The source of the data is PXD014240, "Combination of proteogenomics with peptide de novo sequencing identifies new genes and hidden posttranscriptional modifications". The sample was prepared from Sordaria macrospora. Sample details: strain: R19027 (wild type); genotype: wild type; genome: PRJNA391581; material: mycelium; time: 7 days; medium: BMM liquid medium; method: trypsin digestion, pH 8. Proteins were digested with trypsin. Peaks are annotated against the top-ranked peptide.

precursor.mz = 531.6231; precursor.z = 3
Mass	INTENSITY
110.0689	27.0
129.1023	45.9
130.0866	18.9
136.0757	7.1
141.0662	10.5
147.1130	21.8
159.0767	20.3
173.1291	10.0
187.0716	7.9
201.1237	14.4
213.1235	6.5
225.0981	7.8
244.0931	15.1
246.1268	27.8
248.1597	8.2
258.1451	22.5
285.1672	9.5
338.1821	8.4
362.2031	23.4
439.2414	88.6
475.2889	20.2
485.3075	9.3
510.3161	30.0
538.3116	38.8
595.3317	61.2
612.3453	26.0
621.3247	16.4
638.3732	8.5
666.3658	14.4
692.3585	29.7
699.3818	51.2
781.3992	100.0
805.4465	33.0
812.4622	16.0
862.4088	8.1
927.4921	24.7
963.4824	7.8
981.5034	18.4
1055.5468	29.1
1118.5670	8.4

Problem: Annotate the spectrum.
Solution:
  147.11 y(1)
  248.16 y(2)
  362.20 y(3)
  475.29 y(4)
  612.35 y(5)
  699.38 y(6)
  812.46 y(7)
  927.49 y(8)
  1055.55 y(10)
  285.17 b(3)
  439.24 b(5)
  538.31 b(6)
  595.33 b(7)
  666.37 b(8)
  781.40 b(9)
  981.50 b(11)
  1118.57 b(12)
  129.10 y(1)-H2O
  130.09 y(1)-NH3
  510.32 a(6)
  638.37 a(8)
  159.08 internal AD-CO
  173.13 internal LS-CO
  187.07 internal AD
  201.12 internal LS
  225.10 internal SH
  244.09 internal GAD
  338.18 internal LSH
  110.07 imm. H

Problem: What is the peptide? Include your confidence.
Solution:
- RGAPGVGADLSHINTK (confidence 0.99)

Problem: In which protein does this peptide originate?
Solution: Malate dehydrogenase (SMACR_08400, A0A8S8ZBS2), residues 53 to 68.

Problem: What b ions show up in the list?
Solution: b3, b5, b6, b7, b8, b9, b11 and b12.

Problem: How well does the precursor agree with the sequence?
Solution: The calculated value is m/z 531.6216, and the resulting error is +2.8 ppm.